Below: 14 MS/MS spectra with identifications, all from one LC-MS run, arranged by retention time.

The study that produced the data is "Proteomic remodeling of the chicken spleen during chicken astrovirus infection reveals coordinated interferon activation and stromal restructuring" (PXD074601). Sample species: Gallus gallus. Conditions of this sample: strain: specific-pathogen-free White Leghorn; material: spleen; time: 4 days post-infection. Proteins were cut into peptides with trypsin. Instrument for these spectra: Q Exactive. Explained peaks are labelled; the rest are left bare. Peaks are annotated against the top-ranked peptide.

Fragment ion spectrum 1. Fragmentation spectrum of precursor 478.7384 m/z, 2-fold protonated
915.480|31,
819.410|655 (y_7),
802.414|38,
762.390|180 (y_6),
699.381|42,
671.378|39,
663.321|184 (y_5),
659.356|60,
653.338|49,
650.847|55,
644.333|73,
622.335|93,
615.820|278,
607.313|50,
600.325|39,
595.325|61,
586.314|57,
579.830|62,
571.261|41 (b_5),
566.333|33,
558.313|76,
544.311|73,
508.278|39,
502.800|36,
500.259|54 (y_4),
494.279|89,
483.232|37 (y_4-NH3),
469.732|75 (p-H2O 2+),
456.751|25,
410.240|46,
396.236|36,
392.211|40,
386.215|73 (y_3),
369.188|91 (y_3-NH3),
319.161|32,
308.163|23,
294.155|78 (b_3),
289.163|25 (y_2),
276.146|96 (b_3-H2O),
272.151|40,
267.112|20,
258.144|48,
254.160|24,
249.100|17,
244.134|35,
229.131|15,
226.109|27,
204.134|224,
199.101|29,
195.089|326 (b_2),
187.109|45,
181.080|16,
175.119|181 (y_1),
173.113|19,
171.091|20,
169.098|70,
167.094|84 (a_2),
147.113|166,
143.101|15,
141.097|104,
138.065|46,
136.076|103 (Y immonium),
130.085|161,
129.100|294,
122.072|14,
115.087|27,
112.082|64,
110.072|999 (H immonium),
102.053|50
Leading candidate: HGVYNPNR
Confidence: confident, 99%
Monoisotopic mass: 955.4624 Da
Backbone bonds with an ion: 7 of 7
Protein's organism: Gallus gallus
Order not fixed by the main ion series: none

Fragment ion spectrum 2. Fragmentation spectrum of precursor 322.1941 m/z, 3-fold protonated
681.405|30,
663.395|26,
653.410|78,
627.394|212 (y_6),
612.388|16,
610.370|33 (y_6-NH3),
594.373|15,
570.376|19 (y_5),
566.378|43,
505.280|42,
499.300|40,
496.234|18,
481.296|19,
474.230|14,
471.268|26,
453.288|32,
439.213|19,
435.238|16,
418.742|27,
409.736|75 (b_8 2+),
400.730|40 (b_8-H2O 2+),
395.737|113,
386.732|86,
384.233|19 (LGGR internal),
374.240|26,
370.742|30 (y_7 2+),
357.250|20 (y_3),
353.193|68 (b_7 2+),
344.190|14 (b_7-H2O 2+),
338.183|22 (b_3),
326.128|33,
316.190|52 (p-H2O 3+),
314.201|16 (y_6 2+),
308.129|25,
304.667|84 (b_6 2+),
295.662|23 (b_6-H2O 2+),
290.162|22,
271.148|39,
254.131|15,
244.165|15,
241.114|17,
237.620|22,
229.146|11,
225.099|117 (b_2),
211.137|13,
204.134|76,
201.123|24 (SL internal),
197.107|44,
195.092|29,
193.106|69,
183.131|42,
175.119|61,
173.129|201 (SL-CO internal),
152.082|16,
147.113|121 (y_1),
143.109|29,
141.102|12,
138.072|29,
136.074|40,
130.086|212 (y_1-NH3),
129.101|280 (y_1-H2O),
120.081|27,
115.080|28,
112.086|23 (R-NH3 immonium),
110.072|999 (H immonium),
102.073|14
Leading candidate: HSLGGRPLK
Confidence: confident, 99%
Monoisotopic mass: 963.5614 Da
Backbone bonds with an ion: 6 of 8
Protein's organism: Gallus gallus
Order not fixed by the main ion series: H1-S2, G5-R6

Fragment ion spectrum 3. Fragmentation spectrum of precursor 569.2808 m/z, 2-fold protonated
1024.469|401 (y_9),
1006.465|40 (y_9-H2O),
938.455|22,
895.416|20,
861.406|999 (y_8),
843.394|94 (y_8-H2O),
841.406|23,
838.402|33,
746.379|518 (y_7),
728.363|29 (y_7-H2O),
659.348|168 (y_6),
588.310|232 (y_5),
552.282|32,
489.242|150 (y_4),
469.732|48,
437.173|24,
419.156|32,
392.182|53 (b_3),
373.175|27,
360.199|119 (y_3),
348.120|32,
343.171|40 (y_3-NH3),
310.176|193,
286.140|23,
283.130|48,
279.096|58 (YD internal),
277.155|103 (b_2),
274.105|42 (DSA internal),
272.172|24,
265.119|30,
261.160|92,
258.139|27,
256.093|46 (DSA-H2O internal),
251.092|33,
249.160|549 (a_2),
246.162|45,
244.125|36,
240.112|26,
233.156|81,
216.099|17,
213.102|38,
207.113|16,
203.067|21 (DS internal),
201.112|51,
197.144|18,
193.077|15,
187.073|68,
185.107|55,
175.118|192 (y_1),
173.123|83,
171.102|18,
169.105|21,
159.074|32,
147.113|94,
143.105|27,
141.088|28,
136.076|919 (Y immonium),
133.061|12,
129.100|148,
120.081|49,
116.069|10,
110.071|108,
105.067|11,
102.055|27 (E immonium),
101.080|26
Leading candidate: IYDSAVENAR
Confidence: confident, 99%
Monoisotopic mass: 1136.5462 Da
Backbone bonds with an ion: 8 of 9
Protein's organism: Gallus gallus
Order not fixed by the main ion series: N8-A9

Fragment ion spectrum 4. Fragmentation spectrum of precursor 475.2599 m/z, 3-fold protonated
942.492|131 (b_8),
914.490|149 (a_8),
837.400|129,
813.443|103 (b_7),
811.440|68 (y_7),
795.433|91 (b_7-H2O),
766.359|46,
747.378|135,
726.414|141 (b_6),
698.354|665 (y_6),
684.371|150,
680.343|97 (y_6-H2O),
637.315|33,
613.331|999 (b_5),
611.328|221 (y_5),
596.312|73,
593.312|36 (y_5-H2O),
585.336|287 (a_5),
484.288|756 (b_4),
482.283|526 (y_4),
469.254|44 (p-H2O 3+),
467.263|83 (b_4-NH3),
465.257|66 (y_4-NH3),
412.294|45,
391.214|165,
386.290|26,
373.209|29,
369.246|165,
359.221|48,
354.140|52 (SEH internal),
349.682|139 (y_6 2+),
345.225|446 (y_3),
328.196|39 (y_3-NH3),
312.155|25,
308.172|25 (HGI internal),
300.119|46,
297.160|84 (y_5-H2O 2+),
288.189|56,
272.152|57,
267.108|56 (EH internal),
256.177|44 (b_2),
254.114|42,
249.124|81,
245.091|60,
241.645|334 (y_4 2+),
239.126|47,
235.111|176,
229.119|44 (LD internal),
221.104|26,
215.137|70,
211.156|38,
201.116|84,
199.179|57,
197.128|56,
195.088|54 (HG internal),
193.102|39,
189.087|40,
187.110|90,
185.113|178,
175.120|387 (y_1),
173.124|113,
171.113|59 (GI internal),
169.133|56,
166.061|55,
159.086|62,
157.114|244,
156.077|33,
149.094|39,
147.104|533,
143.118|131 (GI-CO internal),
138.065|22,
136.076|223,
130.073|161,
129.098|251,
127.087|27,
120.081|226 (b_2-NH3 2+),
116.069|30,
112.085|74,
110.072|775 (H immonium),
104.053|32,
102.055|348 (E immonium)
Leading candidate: RVLDEISEHGIR
Confidence: confident, 99%
Monoisotopic mass: 1422.7579 Da
Backbone bonds with an ion: 8 of 11
Protein's organism: Gallus gallus
Order not fixed by the main ion series: R1-V2, L3-D4, G10-I11

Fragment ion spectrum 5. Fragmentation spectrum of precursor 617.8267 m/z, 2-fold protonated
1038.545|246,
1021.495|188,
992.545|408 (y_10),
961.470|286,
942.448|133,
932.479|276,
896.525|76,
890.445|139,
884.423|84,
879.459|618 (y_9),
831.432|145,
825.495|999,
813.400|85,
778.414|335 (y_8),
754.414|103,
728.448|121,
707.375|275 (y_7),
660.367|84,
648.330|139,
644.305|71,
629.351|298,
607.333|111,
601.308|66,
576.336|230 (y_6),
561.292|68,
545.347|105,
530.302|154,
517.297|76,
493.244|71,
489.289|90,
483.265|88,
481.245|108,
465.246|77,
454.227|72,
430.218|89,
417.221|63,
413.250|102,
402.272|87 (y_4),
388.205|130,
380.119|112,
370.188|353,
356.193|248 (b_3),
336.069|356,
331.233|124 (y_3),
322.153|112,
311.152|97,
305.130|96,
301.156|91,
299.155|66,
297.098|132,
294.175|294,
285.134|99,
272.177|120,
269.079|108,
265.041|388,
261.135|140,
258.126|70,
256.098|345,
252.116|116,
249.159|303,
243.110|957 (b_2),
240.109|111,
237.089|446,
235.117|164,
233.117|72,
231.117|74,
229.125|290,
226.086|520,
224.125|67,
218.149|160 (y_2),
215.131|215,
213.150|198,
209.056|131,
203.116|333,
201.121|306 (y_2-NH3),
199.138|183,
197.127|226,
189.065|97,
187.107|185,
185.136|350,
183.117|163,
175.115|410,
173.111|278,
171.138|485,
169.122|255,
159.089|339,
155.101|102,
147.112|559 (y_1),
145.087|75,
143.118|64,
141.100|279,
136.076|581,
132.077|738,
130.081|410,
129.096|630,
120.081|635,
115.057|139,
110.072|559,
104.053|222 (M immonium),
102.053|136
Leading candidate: NQLTAMSSALAK
Confidence: confident, 99%
Monoisotopic mass: 1233.6387 Da
Backbone bonds with an ion: 9 of 11
Protein's organism: Gallus gallus
Order not fixed by the main ion series: N1-Q2
Probably mixed in: DC[Methylthio]AAPVVLQGGR (2+), giving b_3 336.07, y_4 417.22, y_5 530.30, y_8 825.50

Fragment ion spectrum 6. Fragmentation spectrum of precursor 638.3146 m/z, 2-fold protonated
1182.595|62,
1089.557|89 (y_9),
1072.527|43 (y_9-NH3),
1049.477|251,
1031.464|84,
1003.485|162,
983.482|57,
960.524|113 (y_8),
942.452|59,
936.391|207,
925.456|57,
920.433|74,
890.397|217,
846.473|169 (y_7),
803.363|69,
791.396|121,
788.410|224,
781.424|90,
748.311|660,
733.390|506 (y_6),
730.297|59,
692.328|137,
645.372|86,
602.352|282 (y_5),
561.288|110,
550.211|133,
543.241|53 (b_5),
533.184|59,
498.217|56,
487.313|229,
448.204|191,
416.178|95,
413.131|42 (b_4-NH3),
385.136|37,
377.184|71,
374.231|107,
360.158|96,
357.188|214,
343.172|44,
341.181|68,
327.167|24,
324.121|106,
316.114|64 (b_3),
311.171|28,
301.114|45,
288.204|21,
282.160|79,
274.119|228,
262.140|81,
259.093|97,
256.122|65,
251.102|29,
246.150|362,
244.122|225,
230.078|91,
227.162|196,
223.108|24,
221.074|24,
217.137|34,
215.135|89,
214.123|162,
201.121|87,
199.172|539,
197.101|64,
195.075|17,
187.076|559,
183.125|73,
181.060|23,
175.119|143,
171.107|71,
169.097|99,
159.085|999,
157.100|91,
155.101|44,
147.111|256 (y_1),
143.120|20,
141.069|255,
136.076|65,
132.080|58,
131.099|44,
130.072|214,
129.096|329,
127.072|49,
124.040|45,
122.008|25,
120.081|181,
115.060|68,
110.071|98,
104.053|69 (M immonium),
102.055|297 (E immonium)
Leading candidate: GEENLMDLQVK
Confidence: fairly confident, 90%
Monoisotopic mass: 1274.6177 Da
Backbone bonds with an ion: 6 of 10
Protein's organism: Gallus gallus
Order not fixed by the main ion series: G1-E2, D7-V10

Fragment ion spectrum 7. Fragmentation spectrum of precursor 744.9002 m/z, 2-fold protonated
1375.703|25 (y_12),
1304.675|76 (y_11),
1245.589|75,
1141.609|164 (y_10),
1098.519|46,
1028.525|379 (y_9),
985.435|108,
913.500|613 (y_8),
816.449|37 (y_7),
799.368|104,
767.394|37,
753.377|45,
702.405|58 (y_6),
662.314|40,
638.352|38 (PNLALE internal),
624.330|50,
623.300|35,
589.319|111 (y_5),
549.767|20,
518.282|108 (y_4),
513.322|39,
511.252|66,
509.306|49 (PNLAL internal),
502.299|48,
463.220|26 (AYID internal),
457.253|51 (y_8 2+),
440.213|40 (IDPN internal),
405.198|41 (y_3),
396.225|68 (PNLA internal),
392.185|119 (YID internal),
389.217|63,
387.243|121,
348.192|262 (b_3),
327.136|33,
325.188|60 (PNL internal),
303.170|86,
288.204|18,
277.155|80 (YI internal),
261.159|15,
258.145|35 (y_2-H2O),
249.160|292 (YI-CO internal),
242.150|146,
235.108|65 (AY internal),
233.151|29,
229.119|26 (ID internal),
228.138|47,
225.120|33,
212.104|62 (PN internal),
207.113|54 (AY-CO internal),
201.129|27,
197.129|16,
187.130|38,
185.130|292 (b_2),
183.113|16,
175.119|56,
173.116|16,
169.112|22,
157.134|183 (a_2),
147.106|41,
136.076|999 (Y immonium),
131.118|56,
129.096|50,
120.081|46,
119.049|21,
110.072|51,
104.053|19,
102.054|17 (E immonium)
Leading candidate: LAYIDPNLALEEK
Confidence: confident, 99%
Monoisotopic mass: 1487.7872 Da
Backbone bonds with an ion: 10 of 12
Protein's organism: Gallus gallus
Order not fixed by the main ion series: E11-K13

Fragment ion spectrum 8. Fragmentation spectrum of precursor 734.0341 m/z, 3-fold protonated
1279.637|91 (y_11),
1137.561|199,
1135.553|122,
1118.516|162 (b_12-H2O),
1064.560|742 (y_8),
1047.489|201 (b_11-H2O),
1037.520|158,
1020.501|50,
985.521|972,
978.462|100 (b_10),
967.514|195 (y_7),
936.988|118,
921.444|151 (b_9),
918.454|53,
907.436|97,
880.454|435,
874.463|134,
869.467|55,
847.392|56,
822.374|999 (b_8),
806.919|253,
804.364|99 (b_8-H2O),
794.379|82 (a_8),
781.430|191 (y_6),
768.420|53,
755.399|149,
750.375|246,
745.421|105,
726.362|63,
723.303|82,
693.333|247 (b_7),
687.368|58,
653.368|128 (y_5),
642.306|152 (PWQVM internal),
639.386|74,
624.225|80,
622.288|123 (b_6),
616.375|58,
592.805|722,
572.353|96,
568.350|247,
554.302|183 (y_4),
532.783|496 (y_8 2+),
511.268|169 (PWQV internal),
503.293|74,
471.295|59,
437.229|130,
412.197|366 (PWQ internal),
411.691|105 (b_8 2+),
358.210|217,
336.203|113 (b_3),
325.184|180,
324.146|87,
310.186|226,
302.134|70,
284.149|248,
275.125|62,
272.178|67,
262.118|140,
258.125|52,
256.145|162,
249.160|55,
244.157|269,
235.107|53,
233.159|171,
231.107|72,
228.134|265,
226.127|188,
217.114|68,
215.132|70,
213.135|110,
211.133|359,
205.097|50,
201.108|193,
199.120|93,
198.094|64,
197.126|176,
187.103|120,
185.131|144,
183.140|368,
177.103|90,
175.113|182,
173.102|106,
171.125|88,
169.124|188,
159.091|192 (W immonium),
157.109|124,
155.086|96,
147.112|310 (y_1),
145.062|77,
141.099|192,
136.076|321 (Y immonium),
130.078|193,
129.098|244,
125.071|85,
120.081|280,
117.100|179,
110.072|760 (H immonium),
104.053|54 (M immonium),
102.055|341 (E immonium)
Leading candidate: VVHGNDAEVGSAPWQVMLYK
Confidence: confident, 99%
Monoisotopic mass: 2199.0783 Da
Backbone bonds with an ion: 12 of 19
Order not fixed by the main ion series: V1-H3, G4-D6, S11-A12, M17-Y19

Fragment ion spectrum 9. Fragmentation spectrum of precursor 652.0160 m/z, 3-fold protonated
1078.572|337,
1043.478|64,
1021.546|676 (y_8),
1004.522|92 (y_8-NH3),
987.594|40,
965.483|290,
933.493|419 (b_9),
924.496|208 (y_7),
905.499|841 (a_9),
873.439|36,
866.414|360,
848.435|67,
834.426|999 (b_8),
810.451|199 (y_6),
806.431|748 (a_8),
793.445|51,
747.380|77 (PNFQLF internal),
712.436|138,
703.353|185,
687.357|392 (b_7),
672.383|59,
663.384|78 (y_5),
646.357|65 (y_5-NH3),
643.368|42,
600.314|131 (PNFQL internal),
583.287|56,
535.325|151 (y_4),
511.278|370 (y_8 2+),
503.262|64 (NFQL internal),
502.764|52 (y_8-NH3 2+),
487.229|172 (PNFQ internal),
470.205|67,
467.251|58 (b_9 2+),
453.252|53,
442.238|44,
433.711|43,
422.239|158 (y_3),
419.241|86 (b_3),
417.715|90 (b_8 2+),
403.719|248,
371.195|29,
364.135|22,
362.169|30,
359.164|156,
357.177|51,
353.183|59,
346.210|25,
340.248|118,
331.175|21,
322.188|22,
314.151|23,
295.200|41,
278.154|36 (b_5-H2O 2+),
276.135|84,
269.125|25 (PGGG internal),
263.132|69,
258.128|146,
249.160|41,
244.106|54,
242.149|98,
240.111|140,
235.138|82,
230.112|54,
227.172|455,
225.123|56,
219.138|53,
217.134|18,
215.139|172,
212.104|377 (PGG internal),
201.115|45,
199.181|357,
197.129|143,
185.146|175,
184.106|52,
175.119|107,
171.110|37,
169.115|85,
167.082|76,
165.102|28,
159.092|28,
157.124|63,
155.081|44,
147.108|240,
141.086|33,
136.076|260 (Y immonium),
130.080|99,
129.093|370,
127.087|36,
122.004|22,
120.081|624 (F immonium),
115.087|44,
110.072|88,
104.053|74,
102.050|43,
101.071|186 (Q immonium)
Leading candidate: YVRPGGGFVPNFQLFQK
Confidence: confident, 99%
Monoisotopic mass: 1953.0261 Da
Backbone bonds with an ion: 9 of 16
Protein's organism: Gallus gallus
Order not fixed by the main ion series: Y1-R3, P4-G7, F15-K17

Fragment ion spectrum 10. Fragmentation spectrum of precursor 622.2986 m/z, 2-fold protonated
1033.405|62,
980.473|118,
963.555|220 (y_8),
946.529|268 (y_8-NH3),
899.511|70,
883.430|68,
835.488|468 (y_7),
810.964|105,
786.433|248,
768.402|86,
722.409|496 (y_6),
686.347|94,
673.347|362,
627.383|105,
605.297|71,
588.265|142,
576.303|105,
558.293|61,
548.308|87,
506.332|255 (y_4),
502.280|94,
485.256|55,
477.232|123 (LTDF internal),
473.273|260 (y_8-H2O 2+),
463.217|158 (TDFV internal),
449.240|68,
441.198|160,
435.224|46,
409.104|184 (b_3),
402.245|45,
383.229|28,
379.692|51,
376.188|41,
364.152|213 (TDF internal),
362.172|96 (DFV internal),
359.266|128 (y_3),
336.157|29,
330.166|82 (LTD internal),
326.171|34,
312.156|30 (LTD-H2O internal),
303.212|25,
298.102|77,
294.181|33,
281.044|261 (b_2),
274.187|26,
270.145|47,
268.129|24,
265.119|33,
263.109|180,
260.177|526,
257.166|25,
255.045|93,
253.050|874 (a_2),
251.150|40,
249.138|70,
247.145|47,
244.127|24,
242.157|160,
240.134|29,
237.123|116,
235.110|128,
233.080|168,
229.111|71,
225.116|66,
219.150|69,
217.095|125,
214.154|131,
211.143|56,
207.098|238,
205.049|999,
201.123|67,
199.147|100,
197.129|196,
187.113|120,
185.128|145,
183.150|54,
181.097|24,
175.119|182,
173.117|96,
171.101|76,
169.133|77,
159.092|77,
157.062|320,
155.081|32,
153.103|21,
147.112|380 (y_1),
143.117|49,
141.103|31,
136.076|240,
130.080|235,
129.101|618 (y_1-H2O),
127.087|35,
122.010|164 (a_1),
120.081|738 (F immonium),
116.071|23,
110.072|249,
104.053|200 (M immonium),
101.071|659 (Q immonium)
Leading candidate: C[Methylthio]MQLTDFVLK
Confidence: confident, 99%
Monoisotopic mass: 1242.5811 Da
Backbone bonds with an ion: 6 of 9
Protein's organism: Gallus gallus
Order not fixed by the main ion series: C1-M2, T5-D6, V8-L9

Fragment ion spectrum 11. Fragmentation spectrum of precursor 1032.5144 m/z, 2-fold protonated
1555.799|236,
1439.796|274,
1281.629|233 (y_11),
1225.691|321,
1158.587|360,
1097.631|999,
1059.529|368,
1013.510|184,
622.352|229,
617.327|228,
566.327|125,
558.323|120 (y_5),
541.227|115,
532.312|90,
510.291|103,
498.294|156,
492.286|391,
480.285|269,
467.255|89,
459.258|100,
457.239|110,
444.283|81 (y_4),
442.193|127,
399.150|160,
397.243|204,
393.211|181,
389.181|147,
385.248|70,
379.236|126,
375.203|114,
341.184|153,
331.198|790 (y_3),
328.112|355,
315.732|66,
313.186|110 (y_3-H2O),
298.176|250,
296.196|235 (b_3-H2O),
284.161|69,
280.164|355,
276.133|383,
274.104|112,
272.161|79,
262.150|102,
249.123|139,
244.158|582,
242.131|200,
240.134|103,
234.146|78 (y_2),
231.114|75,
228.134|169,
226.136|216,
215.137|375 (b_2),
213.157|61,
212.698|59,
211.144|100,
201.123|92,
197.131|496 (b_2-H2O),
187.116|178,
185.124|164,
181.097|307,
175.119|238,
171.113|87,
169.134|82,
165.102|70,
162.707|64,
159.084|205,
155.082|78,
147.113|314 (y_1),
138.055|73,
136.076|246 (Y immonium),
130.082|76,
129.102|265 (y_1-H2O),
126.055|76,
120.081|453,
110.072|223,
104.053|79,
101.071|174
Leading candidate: LTVPDDAAANC[Methylthio]IYLNIPSK
Confidence: fairly confident, 90%
Monoisotopic mass: 2063.0067 Da
Backbone bonds with an ion: 7 of 18
Order not fixed by the main ion series: L1-T2, V3-A8, A9-L14

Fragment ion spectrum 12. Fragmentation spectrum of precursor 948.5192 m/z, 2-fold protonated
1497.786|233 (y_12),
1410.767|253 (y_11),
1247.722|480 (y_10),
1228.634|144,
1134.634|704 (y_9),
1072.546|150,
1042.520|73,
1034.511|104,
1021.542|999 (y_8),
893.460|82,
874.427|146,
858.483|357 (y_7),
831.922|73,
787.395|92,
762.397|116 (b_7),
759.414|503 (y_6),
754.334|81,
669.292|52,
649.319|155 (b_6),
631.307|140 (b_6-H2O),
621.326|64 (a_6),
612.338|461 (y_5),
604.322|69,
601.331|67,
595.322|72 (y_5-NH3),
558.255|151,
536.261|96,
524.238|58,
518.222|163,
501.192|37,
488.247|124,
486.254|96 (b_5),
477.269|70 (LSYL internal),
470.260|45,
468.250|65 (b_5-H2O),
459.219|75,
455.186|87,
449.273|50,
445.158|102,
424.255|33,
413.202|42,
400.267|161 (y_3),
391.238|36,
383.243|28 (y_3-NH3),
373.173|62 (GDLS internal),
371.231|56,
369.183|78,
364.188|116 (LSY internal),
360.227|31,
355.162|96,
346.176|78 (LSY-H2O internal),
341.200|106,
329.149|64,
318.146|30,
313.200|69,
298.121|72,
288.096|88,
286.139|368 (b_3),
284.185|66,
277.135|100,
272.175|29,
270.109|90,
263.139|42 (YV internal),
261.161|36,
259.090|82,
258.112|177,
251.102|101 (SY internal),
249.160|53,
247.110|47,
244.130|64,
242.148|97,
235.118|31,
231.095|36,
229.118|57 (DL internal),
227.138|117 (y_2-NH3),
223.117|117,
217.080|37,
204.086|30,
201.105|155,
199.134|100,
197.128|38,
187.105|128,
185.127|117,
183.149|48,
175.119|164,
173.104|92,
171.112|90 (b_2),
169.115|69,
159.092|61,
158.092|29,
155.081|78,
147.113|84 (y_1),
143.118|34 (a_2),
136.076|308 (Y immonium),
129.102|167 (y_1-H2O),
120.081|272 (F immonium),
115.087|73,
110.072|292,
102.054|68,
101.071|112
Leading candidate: LGDLSYLIYVFPDRPK
Confidence: confident, 99%
Monoisotopic mass: 1895.0193 Da
Backbone bonds with an ion: 12 of 15
Order not fixed by the main ion series: L1-G2, P12-D13, R14-P15

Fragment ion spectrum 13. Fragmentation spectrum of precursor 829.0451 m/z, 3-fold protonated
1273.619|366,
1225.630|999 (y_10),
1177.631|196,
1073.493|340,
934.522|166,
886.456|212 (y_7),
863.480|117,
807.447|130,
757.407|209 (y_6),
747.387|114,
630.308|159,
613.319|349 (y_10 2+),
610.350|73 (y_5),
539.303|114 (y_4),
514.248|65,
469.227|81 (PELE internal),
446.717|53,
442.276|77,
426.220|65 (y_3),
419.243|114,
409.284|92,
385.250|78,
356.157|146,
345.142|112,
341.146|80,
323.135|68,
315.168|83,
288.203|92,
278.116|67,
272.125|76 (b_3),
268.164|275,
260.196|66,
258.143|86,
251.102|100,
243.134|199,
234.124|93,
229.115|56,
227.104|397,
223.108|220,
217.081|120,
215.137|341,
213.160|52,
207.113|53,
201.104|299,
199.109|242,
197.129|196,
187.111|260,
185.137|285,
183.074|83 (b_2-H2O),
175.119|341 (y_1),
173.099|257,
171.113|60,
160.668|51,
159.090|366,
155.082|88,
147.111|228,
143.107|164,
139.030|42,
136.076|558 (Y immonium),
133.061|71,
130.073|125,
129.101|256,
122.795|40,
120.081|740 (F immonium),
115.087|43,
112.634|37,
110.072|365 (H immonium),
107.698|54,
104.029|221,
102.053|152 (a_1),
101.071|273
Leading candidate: EAANFSTNYC[Methylthio]LPELEFALNHR
Confidence: fairly confident, 90%
Monoisotopic mass: 2484.1202 Da
Backbone bonds with an ion: 8 of 20
Protein's organism: Gallus gallus
Order not fixed by the main ion series: E1-A3, N4-L11, P12-L14, N19-H20

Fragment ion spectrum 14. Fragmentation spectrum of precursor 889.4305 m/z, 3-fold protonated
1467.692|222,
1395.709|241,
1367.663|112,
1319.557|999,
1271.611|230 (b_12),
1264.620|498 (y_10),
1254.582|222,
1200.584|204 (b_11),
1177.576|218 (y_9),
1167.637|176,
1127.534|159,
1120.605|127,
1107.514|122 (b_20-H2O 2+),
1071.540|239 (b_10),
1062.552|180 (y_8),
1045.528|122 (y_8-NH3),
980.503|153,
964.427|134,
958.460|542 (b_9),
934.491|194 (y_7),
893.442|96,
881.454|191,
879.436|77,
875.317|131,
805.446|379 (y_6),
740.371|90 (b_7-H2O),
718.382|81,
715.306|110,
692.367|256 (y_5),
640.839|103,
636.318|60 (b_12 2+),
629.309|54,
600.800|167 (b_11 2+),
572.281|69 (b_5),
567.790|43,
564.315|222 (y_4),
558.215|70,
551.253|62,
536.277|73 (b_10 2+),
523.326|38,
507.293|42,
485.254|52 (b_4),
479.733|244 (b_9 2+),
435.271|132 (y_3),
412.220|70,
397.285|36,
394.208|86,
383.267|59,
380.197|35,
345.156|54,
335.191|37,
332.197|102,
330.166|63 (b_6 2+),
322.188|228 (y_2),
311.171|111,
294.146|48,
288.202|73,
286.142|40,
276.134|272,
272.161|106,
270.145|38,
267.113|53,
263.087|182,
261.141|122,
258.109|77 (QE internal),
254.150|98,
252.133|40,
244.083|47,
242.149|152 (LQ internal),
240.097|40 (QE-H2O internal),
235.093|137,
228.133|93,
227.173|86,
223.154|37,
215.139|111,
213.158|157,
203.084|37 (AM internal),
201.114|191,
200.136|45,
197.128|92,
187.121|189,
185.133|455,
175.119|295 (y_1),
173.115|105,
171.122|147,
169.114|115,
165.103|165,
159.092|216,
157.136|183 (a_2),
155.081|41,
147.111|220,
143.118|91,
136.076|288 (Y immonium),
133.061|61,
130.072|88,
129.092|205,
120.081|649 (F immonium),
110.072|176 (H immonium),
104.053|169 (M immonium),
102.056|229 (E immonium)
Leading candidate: ALYHSSVEALEAMSDQELQELFR
Confidence: confident, 99%
Monoisotopic mass: 2665.2694 Da
Backbone bonds with an ion: 17 of 22
Protein's organism: Gallus gallus
Order not fixed by the main ion series: A1-H4, V7-A9